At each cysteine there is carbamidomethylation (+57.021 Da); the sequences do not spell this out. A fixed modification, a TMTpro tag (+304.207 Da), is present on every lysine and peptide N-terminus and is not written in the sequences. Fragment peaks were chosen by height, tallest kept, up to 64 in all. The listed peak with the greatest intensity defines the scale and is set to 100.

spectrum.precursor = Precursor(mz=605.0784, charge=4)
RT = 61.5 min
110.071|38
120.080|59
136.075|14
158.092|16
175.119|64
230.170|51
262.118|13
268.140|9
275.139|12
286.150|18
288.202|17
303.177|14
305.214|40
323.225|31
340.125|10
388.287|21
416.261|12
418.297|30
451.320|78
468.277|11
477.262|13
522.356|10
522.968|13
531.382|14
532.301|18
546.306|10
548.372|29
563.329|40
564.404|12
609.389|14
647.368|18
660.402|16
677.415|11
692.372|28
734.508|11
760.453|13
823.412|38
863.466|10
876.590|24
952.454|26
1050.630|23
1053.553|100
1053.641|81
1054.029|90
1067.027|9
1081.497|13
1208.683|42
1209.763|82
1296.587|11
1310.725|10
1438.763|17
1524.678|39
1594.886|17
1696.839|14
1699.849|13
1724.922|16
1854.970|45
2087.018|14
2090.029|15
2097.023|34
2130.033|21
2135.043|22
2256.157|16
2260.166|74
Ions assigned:
immonium F 120.080
y1-NH3 158.092
y1 175.119
y2-NH3 286.150
y2 303.177
tag ion 305.214
y3 416.261
b8^3 532.301
y4-NH3 546.306
y4 563.329
y5 692.372
y6 823.412
b9^2 863.466
b2-NH3 876.590
y7 952.454
y8 1081.497
y10 1296.587
y12 1524.678
b8 1594.886
b10 1854.970
Suggested sequence: RKPMSQEEMEFIQR
Certainty: confident
Alternative assignments: none found
Modifications: only the fixed ones; Elemental formula: C92[13C]14H175N25[15N]4O30S2; Calculated mass: 2416.2852 Da; Precursor error: -0.3 ppm; Bond coverage: 10 of 13; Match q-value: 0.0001; Measured neutral mass: 2416.284 Da; Order not shown by the fragments: R1-K2, P3-M4, S5-Q6

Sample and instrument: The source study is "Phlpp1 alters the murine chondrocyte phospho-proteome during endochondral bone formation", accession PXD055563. The sample under study is from Mus musculus. The sample: material: chondrocytes; extract: total protein (unenriched); fraction: 07. The protein sample was treated with trypsin for digestion. The measurements were made on Orbitrap Fusion Lumos.